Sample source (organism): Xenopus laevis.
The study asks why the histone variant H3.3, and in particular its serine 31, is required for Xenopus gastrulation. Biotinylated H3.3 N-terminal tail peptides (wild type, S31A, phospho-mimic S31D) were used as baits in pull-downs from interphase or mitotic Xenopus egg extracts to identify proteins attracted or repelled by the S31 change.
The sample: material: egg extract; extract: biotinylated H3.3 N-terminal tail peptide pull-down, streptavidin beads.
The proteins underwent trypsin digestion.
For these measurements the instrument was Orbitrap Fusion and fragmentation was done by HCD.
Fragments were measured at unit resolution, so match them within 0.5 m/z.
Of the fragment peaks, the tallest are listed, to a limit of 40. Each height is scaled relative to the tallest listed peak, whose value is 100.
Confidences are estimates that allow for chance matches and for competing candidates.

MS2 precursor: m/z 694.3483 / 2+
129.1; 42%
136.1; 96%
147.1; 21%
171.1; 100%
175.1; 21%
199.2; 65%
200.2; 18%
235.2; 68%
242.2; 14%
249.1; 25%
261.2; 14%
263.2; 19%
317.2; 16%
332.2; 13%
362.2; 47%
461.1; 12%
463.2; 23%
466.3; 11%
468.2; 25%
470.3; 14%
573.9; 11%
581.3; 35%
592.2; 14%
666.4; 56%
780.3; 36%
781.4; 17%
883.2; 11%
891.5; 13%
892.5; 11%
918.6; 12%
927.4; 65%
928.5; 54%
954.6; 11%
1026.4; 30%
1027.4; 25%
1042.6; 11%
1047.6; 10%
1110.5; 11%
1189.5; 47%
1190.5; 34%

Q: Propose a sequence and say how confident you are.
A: VVYVFSTEMANK
Confidence: secure, 99%
Next best: none found

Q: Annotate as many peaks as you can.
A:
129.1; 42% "y1-H2O+"
136.1; 96% "immonium Y"
147.1; 21% "y1+"
171.1; 100% "a2+"
175.1; 21% "n/a"
199.2; 65% "b2+"
200.2; 18% "n/a"
235.2; 68% "n/a"
242.2; 14% "n/a"
249.1; 25% "n/a"
261.2; 14% "y2+"
263.2; 19% "n/a"
317.2; 16% "n/a"
332.2; 13% "y3+"
362.2; 47% "b3+"
461.1; 12% "n/a"
463.2; 23% "y4+"
466.3; 11% "n/a"
468.2; 25% "n/a"
470.3; 14% "n/a"
573.9; 11% "n/a"
581.3; 35% "n/a"
592.2; 14% "y5+"
666.4; 56% "n/a"
780.3; 36% "y7+"
781.4; 17% "y7+ isotope"
883.2; 11% "n/a"
891.5; 13% "n/a"
892.5; 11% "n/a"
918.6; 12% "n/a"
927.4; 65% "y8+"
928.5; 54% "n/a"
954.6; 11% "n/a"
1026.4; 30% "y9+"
1027.4; 25% "n/a"
1042.6; 11% "n/a"
1047.6; 10% "n/a"
1110.5; 11% "n/a"
1189.5; 47% "y10+"
1190.5; 34% "y10+ isotope"

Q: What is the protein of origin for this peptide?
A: B-cell lymphoma 9 (Bcl9, D0EUZ9), residues 237 to 248 (other genes whose proteins hold it: 3).

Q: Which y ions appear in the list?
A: y1, y2, y3, y4, y5, y7, y8, y9 and y10.

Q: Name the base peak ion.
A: The ion a2+ gives the peak at m/z 171.1; it corresponds to the first 2 residues (VV), charge 1+, minus CO.

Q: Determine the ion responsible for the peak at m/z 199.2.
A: Peak at m/z 199.2, assigned b2+: the first 2 residues (VV), charge 1+.